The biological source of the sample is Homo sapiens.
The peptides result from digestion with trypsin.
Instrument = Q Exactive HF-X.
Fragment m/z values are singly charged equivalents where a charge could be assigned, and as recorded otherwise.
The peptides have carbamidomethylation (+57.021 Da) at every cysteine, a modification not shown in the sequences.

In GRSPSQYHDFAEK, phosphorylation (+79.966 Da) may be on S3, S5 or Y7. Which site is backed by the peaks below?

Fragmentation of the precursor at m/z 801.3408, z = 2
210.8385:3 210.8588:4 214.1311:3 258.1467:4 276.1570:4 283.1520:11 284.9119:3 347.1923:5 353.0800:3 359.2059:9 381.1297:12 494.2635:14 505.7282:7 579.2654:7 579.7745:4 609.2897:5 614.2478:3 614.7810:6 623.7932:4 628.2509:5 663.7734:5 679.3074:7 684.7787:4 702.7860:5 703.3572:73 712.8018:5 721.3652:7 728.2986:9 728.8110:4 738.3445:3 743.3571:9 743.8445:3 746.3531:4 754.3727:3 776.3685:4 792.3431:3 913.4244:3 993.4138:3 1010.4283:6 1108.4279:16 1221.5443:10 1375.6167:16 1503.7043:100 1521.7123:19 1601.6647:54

Putting the modification on S3 matches b3 at 381.1297 and y10 at 1221.5443; putting it on S5 does not. Take b3 at 381.1297 and y10 at 1221.5443: this evidence fits S3 and not Y7. The site turns out to be S3: GRS(+79.97)PSQYHDFAEK.

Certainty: firm, 99%
Ions assigned: {"276.1570": "y2 +EK", "347.1923": "y3 +A", "494.2635": "y4 +F", "609.2897": "y5 +D", "746.3531": "y6 +H", "1221.5443": "y10", "214.1311": "b2 +GR", "381.1297": "b3 +S(+79.97)", "1108.4279": "b9", "628.2509": "b10++ +F", "663.7734": "b11++ +A", "728.2986": "b12++ +E", "258.1467": "y2-H2O", "283.1520": "b3-H3PO4", "505.7282": "b9-H3PO4++", "579.2654": "b10-H3PO4++", "614.7810": "b11-H3PO4++", "679.3074": "b12-H3PO4++", "792.3431": "p-H2O++"}